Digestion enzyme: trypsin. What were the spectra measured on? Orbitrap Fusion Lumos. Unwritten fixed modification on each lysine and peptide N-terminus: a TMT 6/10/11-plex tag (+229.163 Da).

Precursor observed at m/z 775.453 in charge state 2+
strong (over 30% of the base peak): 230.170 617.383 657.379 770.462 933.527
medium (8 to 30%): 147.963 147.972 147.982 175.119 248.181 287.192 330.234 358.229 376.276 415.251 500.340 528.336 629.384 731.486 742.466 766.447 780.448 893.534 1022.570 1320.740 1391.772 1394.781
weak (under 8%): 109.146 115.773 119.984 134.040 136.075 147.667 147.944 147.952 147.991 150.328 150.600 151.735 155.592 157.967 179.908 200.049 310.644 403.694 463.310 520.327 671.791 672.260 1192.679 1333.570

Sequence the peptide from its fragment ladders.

The precursor m/z of 775.453 at charge 2+ translates to a neutral mass of 1548.891 Da.

y series, read from the C-terminus, starting from water plus a proton (19.018):
y1 376.276: +357.258 = K(+229.16)
y2 463.310: +87.034 = S
y3 520.327: +57.017 = G
y4 617.383: +97.056 = P
y5 780.448: +163.065 = Y
y6 893.534: +113.086 = L/I
y7 1022.570: +129.036 = E
y9 1192.679: +170.109 = maybe A + V, or G + L/I; order not shown
Gap from the last y ion to MH+: 357.22 = maybe Q, or A + G, after taking off the terminal +229.16; order not shown

b series, N-terminal residue first, counted from a proton (1.007):
b1 287.192: +286.185 = G with the terminal +229.16
b2 358.229: +71.037 = A
b3 415.251: +57.022 = G
b4 528.336: +113.085 = L/I
b5 657.379: +129.043 = E
b6 770.462: +113.083 = L/I
b7 933.527: +163.065 = Y

The peptide assignment is GAGIEIYPGSK, for which the calculated mass is 1548.892 Da. The steps do not tell L from I, so the letters chosen there are not shown by the ladders.

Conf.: 99%
Assignments: 617.383: y4 | 657.379: b5 | 230.170: tag ion | 770.462: b6 | 933.527: b7 | 780.448: y5 | 376.276: y1 | 500.340: a4 | 415.251: b3 | 528.336: b4 | 1022.570: y7 | 766.447: prec-H2O++ | 629.384: a5 | 358.229: b2 | 893.534: y6 | 330.234: a2 | 742.466: a6 | 287.192: b1 | 1192.679: y9 | 520.327: y3 | 463.310: y2 | 136.075: imm. Y